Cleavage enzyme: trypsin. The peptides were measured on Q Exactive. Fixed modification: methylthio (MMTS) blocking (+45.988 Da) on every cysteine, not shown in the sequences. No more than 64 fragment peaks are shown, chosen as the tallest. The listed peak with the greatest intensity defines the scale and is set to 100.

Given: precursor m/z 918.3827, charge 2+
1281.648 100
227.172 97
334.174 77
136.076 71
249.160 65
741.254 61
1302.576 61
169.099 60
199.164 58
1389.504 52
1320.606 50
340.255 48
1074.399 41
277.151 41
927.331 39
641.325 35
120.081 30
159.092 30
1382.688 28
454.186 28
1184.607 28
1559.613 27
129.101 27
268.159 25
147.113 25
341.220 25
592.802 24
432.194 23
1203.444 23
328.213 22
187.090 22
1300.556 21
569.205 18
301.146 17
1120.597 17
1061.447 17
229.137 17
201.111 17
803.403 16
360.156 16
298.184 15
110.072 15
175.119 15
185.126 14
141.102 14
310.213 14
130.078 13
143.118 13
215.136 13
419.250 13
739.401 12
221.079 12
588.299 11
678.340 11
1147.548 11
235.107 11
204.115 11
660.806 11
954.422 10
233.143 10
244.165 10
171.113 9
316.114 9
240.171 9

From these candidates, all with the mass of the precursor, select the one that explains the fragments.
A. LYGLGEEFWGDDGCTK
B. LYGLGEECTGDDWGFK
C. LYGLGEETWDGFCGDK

Selected: A, LYGLGEEFWGDDGCTK.

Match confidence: very high, 99%
Fragment matches: imm(F) 120.081; y1-18 129.101; imm(Y) 136.076; y1 147.113; imm(W) 159.092; a2 249.160; b2 277.151; int. GEE 316.114; b3 334.174; y5 569.205; y7 741.254; y8 927.331; y9 1074.399; y10 1203.444; y12 1389.504; y14 1559.613